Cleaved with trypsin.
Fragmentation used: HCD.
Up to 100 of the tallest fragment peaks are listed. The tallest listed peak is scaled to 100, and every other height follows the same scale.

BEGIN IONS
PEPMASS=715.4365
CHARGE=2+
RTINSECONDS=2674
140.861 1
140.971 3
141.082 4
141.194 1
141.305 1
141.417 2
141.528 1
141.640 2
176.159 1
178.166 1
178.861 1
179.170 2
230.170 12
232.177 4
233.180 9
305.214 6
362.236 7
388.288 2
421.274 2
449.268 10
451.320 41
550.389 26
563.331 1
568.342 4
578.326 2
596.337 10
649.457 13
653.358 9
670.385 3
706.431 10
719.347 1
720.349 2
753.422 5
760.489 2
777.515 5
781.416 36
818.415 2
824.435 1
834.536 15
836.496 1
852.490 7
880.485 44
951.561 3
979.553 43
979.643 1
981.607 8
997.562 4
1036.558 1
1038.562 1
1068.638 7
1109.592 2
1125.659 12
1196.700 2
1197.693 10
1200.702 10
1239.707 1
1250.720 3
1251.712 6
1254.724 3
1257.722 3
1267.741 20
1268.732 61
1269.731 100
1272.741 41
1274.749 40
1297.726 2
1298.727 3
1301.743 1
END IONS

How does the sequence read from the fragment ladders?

From precursor m/z 715.4365 and charge 2+, the neutral mass comes to 1428.858 Da.

The y series is read from the C-terminus and starts from water plus a proton (19.018):
y1 451.320: +432.302 = K(+304.21)
y2 550.389: +99.069 = V
y3 649.457: +99.068 = V
y4 777.515: +128.058 = Q
y5 834.536: +57.021 = G
y6 981.607: +147.071 = F
y7 1068.638: +87.031 = S
Step from the final y ion to the whole peptide (MH+): 361.23 = G with the terminal +304.21

Beginning at a proton (1.007), read the b ions from the N-terminus:
b1 362.236: +361.229 = G with the terminal +304.21
b2 449.268: +87.032 = S
b3 596.337: +147.069 = F
b4 653.358: +57.021 = G
b5 781.416: +128.058 = Q
b6 880.485: +99.069 = V
b7 979.553: +99.068 = V
Mass difference, last b ion to MH+ minus H2O: 432.30 = K(+304.21)

Peptide match [+304.2071]-GSFGQVVK[+304.2071]; calc. mass 1428.859 Da.

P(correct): 0.99
What each peak is:
305.214,tag ion
362.236,b1
421.274,a2
449.268,b2
451.320,y1
550.389,y2
568.342,a3
578.326,b3-H2O
596.337,b3
649.457,y3
653.358,b4
706.431,p-H2O 2+
753.422,a5
760.489,y4-NH3
777.515,y4
781.416,b5
834.536,y5
852.490,a6
880.485,b6
951.561,a7
979.553,b7
981.607,y6
1068.638,y7